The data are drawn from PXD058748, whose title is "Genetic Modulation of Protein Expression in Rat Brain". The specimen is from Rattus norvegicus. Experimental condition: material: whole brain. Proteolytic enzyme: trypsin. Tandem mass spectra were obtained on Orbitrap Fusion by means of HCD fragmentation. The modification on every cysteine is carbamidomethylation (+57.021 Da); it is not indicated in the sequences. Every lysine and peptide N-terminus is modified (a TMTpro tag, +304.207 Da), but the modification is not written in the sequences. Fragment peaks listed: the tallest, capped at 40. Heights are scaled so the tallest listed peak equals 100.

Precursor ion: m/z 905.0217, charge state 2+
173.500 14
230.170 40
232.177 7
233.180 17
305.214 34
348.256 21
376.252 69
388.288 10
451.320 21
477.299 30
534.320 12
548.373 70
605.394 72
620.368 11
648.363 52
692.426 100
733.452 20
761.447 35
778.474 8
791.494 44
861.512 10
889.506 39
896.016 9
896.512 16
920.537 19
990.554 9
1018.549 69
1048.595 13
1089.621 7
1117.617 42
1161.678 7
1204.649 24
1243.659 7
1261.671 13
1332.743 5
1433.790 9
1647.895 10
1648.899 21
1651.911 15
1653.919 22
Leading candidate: ATGNLQEVSGPK (confidence 99%)
Mods: only the fixed ones
Molecular formula: C66[13C]14H135N17[15N]4O25
Calculated monoisotopic mass: 1808.0289 Da
Intensity explained: 84%
Bonds covered: 11 of 11
Protein match: Oxidation resistance protein 1 (Oxr1, Q4V8B0)
Measured neutral mass: 1808.029 Da
Order not shown by the fragments: none
Peak labels: 305.214: intact tag; 348.256: a1; 376.252: b1; 451.320: y1; 477.299: b2; 534.320: b3; 548.373: y2; 605.394: y3; 620.368: a4; 648.363: b4; 692.426: y4; 733.452: a5; 761.447: b5; 791.494: y5; 861.512: a6; 889.506: b6; 896.016: prec-H2O 2+; 896.512: prec-NH3 2+; 920.537: y6; 990.554: a7; 1018.549: b7; 1048.595: y7; 1089.621: a8; 1117.617: b8; 1161.678: y8; 1204.649: b9; 1243.659: b10-H2O; 1261.671: b10; 1332.743: y10; 1433.790: y11